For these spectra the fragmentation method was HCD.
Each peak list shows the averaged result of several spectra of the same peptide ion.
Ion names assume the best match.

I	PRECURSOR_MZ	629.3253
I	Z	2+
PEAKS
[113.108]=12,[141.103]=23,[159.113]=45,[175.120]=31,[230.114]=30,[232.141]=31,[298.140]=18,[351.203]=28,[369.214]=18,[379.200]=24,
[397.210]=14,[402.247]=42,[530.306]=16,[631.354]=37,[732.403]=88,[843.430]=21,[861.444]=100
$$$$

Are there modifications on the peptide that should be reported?
Yes; cyclisation to pyroglutamate on Q1.

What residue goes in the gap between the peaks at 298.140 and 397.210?
Gap: 99.070 | Match: valine (V) | Residue mass: 99.068

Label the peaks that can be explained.
175.120 (y1), 232.141 (y2), 402.247 (y4), 530.306 (y5), 631.354 (y6), 732.403 (y7), 861.444 (y8), 298.140 (b3), 397.210 (b4), 843.430 (y8-H2O), 379.200 (b4-H2O), 369.214 (a4), 230.114 (internal TQ)

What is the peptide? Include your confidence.
Q(pyro)VSVETTQGLGR
Estimated probability: 0.99

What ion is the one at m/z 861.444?
Identity of m/z 861.444: y8 - the last 8 residues (ETTQGLGR), charge 1+.

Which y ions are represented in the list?
y1, y2, y4, y5, y6, y7 and y8.

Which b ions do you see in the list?
b3 and b4.

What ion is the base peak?
m/z: 861.444 | Ion: y8 | Description: the last 8 residues (ETTQGLGR), charge 1+